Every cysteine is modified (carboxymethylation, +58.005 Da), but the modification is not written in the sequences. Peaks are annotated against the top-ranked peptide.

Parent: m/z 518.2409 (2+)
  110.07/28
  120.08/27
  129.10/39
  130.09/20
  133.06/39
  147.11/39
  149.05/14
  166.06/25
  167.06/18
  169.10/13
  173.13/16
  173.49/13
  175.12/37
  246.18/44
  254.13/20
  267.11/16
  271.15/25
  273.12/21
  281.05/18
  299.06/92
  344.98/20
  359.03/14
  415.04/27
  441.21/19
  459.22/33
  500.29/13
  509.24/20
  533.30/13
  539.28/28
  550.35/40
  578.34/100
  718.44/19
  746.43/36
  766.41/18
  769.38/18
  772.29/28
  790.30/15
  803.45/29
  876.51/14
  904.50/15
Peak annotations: 147.11: y1 +K, 246.18: y2 +V, 769.38: y7, 166.06: b1 +[+27.9949]-H, 267.11: b2 +T, 790.30: b7, 129.10: y1-H2O, 130.09: y1-NH3, 772.29: b7-H2O, 509.24: p-H2O++, 110.07: immonium H, 120.08: immonium F
What it could be: {"[+27.9949]-HTSFSSDVK": 0.80}
Neutral mass: 1034.467 Da

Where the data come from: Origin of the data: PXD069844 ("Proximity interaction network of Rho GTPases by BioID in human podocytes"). Taxonomy: Homo sapiens. Conditions of this sample: material: immortalized podocytes, streptavidin pulldown; treatment: BioID bait Rac1; genotype: nucleotide-free mutant. Proteins were subjected to digestion with trypsin. The instrument used was Orbitrap Fusion.